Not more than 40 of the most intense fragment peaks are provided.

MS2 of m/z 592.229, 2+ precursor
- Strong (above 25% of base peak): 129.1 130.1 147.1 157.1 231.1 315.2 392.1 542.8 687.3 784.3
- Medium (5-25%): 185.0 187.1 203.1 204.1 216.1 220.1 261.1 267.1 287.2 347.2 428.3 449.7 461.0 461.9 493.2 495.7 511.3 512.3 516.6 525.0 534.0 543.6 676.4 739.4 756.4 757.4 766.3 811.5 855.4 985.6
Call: DDVS[Phospho]PEEQGK (0.99)
Elemental formula: C44H71N12O24P
Calculated mass: 1182.4442 Da
Backbone bonds with an ion: 4 of 9
Organism: Mus musculus
Measured neutral mass: 1182.443 Da
Residues the ladder does not order: V3-S4, P5-Q8
Peak annotations:
129.1,y(1)-H2O
147.1,y(1)
187.1,y(2)-NH3
203.1,a(2)
204.1,y(2)
231.1,b(2)
315.2,y(3)-NH3
542.8,prec-H3PO4^2+
687.3,y(6)
756.4,y(7)-H3PO4
855.4,y(8)-H3PO4

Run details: Sampled organism(s): Mus musculus. Spectra were acquired on Orbitrap Fusion Lumos. The fragment scans are low resolution (about ±0.5 m/z).